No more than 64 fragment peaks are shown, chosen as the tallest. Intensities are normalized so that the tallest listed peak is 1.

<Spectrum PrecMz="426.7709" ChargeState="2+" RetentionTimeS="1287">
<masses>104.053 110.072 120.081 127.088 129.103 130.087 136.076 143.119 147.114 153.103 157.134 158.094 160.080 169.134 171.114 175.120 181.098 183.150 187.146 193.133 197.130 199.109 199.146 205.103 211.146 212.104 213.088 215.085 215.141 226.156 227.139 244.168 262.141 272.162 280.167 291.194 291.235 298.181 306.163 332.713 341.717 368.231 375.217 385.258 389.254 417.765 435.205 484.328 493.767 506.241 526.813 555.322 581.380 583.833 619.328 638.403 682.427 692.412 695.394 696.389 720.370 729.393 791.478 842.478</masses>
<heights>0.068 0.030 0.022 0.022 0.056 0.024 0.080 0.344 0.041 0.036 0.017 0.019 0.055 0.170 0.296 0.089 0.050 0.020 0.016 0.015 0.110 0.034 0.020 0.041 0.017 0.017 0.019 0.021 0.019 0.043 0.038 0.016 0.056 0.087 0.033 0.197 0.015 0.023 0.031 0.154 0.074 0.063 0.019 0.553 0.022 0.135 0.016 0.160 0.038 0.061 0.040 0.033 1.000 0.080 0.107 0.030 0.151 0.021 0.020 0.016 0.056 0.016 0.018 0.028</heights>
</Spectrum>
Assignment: GLTPVPIR 0.99
Modifications: none | Formula: C39H69N11O10 | Monoisotopic mass: 851.5229 Da | Precursor mass error: +5.1 ppm | Share of listed intensity explained: 73% | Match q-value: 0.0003 | Observed mass: 851.527 Da
Fragment matches: 581.380 [y5], 385.258 [y3], 143.119 [a2], 171.114 [b2], 291.194 [y5^2], 169.134 [PV-28 internal], 484.328 [y4], 332.713 [y6-18^2], 682.427 [y6], 417.765 [prec-18^2], 197.130 [PV internal], 175.120 [y1], 272.162 [b3], 341.717 [y6^2], 368.231 [y3-17], 181.098 [TP-18 internal], 153.103 [b2-18], 199.109 [TP internal], 389.254 [y7-18^2], 183.150 [PI-28 internal], 158.094 [y1-17], 215.141 [LT internal], 211.146 [PI internal], 187.146 [LT-28 internal], 244.168 [a3]

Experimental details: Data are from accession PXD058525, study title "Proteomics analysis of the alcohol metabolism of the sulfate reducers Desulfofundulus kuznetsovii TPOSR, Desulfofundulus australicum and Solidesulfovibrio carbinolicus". Experimental condition: material: cells; genotype: wild type; treatment: electron donor: methanol; dose: 20 mM; medium: sulfate basal medium with cobalt and vitamin B12; time: mid-exponential phase. Peptides were generated by digestion with trypsin. Fragmentation: HCD; instrument: Orbitrap Exploris 480.